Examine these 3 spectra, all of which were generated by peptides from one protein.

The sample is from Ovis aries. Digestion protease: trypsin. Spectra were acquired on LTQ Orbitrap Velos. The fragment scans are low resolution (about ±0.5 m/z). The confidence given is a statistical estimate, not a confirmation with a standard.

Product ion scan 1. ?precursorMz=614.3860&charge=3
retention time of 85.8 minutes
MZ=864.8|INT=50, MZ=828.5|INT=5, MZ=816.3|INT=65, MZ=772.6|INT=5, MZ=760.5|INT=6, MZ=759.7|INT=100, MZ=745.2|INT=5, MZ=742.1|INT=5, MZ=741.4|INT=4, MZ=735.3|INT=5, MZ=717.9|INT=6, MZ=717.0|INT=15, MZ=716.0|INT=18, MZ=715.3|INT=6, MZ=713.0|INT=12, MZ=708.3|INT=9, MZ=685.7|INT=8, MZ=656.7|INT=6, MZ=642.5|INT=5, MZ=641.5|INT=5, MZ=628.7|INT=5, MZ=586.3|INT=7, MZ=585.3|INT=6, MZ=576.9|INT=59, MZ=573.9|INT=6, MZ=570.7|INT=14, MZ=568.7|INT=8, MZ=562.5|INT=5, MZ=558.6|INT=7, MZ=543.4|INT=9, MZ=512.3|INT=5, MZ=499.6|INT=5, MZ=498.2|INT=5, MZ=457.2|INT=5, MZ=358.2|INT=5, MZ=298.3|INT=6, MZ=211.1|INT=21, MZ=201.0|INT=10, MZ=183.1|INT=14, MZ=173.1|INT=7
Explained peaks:
543.4,y5
656.7,y6 +I
716.0,y12^2
759.7,y13^2 +S
816.3,y14^2 +L
864.8,y15^2 +P
576.9,y15^3
211.1,b2 +IP
828.5,b7
685.7,b12^2
742.1,b13^2 +I
183.1,a2
Best candidate: IPLSFNRPFLIAIVLK
ID confidence: 99%

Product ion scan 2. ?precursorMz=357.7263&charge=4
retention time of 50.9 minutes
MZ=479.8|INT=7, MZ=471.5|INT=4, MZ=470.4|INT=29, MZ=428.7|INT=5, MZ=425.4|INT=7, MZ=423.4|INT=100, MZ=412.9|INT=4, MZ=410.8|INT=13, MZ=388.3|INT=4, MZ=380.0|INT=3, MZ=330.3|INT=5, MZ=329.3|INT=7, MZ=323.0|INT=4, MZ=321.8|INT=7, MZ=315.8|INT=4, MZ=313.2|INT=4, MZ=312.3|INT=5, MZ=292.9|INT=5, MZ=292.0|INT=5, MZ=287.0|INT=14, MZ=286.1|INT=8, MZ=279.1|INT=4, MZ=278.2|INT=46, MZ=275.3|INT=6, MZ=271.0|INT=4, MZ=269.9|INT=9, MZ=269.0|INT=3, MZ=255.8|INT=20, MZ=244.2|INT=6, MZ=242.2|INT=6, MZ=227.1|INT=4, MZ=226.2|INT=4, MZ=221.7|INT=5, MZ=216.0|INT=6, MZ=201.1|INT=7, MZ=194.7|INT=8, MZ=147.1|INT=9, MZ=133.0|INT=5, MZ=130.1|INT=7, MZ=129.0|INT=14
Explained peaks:
147.1,y1 +K
275.3,y2 +K
388.3,y3 +I
423.4,y7^2
242.2,b2 +LK
470.4,b4 +DI
329.3,a3
471.5,b4+i
Best candidate: LKDILSQLEIKK
ID confidence: 99%

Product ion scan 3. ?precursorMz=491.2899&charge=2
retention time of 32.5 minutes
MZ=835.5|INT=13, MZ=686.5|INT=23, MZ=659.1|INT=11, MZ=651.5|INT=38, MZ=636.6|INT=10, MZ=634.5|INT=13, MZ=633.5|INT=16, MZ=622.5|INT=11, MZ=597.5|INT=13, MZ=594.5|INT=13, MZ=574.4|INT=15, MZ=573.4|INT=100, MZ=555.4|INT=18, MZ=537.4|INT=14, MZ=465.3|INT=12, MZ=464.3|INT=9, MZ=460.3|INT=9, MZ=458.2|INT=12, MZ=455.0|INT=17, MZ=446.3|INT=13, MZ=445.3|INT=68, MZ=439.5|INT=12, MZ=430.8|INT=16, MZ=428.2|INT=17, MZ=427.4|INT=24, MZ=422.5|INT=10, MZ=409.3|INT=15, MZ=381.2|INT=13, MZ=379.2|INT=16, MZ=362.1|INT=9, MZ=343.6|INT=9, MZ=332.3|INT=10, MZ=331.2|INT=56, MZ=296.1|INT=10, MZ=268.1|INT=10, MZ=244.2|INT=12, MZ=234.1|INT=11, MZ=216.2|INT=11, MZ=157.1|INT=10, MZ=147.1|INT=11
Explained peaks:
147.1,y1 +K
234.1,y2 +S
331.2,y3 +P
445.3,y4 +N
573.4,y5 +K
686.5,y6 +L
379.2,y7^2 +A
296.1,b3 +(pyro)-QLA
409.3,b4 +L
537.4,b5 +K
651.5,b6 +N
835.5,b8 +PS
216.2,y2-H2O
633.5,b6-H2O
268.1,a3
446.3,y4+i
574.4,y5+i
Best candidate: (pyro)-QLALKNPSK
ID confidence: 99%

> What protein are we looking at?
Serpin domain-containing protein (JEQ12_008023, A0A835ZX46).

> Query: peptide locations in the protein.
QLALKNPSK (45-53), LKDILSQLEIKK (306-317), IPLSFNRPFLIAIVLK (370-385).

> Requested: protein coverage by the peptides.
9% (37 of 402 residues).